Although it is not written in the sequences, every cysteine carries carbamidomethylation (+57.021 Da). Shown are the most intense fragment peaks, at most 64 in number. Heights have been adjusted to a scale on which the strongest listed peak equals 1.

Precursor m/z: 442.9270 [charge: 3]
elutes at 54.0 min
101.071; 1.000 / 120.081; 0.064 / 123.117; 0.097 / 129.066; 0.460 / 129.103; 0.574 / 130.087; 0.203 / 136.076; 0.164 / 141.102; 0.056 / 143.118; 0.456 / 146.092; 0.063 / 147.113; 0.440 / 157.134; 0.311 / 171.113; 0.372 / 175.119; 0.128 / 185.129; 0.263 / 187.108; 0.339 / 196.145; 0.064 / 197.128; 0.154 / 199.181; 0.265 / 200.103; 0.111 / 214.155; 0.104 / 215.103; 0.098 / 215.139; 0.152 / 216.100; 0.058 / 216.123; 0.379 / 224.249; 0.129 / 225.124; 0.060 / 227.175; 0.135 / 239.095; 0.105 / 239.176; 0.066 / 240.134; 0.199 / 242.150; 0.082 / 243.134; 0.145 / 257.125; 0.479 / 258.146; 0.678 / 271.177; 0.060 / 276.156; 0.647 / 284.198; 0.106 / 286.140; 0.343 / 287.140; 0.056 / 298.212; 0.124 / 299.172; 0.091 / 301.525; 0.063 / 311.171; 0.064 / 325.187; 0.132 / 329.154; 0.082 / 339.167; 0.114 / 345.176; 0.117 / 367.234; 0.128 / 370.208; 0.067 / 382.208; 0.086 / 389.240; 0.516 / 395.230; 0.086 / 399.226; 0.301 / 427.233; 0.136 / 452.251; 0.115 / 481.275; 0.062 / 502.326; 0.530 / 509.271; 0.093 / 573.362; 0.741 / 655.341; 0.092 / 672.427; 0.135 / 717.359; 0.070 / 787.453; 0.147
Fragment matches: 147.11 y1 +K | 276.16 y2 +E | 389.24 y3 +I | 502.33 y4 +L | 573.36 y5 +A | 672.43 y6 +V | 787.45 y7 +D | 129.07 b2 +GA | 257.13 b3 +Q | 370.21 b4 +L | 427.23 b5 +G | 655.34 b7 +LD | 129.10 y1-18 | 130.09 y1-17 | 258.15 y2-18 | 101.07 a2 | 143.12 int LG-28 | 157.13 int AL-28 | 171.11 int LG | 185.13 int AL | 187.11 int DV-28 | 199.18 int LI-28 | 200.10 int AQ | 214.16 int QL-28 | 215.10 int DV | 215.14 int IE-28 | 225.12 int IE-18 | 227.18 int LI | 242.15 int QL | 243.13 int IE | 284.20 int LGL | 286.14 int GLD | 298.21 int ALI | 299.17 int QLG | 399.23 int LGLD
Top hit: GAQLGLDVALIEK
ID confidence: confident, 99%
Competing matches: none found
Theoretical neutral mass: 1325.7555 Da
Explained intensity: 78%
Backbone bonds with an ion: 11 of 12
Order taken from the database: G1-A2

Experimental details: Source organism: Streptomyces peucetius subsp. caesius. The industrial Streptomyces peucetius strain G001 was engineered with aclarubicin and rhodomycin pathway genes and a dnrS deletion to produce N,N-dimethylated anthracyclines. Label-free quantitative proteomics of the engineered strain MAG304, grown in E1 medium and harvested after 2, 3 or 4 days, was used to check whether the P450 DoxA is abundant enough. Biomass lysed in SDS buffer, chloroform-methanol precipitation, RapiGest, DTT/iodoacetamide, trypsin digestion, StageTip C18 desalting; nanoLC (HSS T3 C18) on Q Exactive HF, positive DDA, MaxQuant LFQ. Digestion was done with trypsin. Fragment spectra were generated by HCD and measured on Q Exactive HF.